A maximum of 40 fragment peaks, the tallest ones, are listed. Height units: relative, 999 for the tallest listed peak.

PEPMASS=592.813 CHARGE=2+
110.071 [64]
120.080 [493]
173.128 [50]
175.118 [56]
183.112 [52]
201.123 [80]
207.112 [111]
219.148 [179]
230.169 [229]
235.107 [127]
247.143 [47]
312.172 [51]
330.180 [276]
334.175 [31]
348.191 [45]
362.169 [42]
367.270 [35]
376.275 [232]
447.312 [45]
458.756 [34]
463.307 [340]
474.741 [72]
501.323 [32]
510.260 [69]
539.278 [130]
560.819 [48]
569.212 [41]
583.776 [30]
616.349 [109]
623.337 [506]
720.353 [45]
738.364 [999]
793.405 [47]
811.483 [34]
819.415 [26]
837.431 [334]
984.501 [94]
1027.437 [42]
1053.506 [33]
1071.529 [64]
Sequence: ISFVDC[+57.0215]SK[+229.1629]
Estimated confidence: secure
Calculated monoisotopic mass: 1183.6110 Da
Intensity explained: 82%
Bonds covered: 7 of 7
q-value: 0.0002
Protein match: Cystathionine gamma-lyase (CTH, A0ABI7Y2U1)
Neutral mass: 1183.611 Da
Stretches of unproven order: none
Assignments: 120.08 -> imm. F; 173.13 -> a2; 183.11 -> b2-18; 201.12 -> b2; 207.11 -> internal-SF-28; 219.15 -> internal-FV-28; 230.17 -> cleaved tag; 235.11 -> internal-SF; 247.14 -> internal-FV; 330.18 -> b3-18; 334.18 -> internal-SFV; 348.19 -> b3; 362.17 -> internal-FVD; 376.28 -> y1; 463.31 -> y2; 623.34 -> y3; 720.35 -> y4-18; 738.36 -> y4; 819.42 -> y5-18; 837.43 -> y5; 984.50 -> y6; 1071.53 -> y7

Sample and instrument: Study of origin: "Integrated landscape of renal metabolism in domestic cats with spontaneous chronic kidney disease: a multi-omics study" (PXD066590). Sample source (organism): Felis catus. Recorded for this sample: material: kidney cortex. Proteins were proteolysed with trypsin. Acquired on Orbitrap Fusion Lumos.